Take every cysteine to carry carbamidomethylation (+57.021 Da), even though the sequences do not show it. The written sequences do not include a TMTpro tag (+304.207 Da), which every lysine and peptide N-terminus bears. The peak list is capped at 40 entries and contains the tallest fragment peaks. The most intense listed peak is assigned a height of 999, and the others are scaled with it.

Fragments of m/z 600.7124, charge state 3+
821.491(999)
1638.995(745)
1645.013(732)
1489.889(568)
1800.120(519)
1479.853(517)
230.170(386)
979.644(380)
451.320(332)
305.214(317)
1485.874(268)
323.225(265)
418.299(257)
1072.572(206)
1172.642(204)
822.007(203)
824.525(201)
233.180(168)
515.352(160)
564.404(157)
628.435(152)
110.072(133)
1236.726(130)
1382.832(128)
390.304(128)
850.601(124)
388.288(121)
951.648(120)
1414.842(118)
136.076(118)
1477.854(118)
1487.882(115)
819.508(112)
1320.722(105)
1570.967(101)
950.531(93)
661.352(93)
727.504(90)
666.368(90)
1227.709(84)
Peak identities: 451.32: y1, 564.40: y2, 821.49: y4, 950.53: y5, 1382.83: y6, 418.30: b1, 850.60: b2, 979.64: b3, 1236.73: b5, 390.30: a1, 951.65: a3, 1800.12: p, 305.21: cleaved tag
Match: LKEPCLK (about even, 60%) / IKEPCLK (about even, 40%)
These differ only by I and L, which have the same mass.
Precursor neutral mass: 1799.115 Da

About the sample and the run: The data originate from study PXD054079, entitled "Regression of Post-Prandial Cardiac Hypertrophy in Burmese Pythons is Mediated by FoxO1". The sample under study is from Python bivittatus. Recorded for this sample: material: heart ventricle tissue; mixed: pooled feeding timepoints (TMT multiplex). Digestion enzyme: trypsin. Instrument of acquisition: Q Exactive HF-X. Processing: isotope clusters collapsed and converted to charge 1; other peaks left as measured.